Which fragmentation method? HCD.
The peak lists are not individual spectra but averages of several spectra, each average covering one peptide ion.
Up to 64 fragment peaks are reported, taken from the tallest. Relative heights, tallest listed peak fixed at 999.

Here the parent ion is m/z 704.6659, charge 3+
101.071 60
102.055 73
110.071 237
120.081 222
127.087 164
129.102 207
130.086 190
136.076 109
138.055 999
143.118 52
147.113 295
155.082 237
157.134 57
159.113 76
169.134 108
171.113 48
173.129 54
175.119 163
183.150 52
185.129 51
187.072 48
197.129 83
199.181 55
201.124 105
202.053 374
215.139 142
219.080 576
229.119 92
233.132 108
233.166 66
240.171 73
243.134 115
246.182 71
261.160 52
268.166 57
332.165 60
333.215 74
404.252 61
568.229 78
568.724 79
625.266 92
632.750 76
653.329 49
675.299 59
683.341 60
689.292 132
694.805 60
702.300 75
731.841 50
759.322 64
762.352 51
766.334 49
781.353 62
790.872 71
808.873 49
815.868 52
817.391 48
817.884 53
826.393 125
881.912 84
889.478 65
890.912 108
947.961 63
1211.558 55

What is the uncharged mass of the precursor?
From (m/z − 1.00728) × 3 we get 2110.976 Da.

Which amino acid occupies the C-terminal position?
Residue: lysine (K).

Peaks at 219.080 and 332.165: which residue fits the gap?
Between the peaks lies a gap of 113.085, matching leucine or isoleucine (L/I), for which the residue mass is 113.084.

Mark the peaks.
imm(Q) = 101.071, imm(E) = 102.055, imm(H) = 110.071, imm(F) = 120.081, y1-H2O = 129.102, y1-NH3 = 130.086, y1 = 147.113, b2-CH4SO = 155.082, b2 = 219.080, y2 = 246.182, b3-CH4SO = 268.166, b3 = 332.165, y3 = 333.215, y4 = 404.252, p-CH4SO+++ = 683.341, y14++ = 762.352, y7-NH3 = 781.353, y15++ = 790.872, y16-H2O++ = 817.391, y16-NH3++ = 817.884, y16++ = 826.393, y17++ = 890.912, y10 = 1211.558

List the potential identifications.
AM[+15.9949]IEAGAAAVHFEDQLASVK plus a potassium ion in place of a proton (+37.956 Da), site not determined (very high, 99%)

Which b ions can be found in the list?
b2 and b3.

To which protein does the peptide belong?
Isocitrate lyase (aceA, P0A9G6), residues 174 to 193.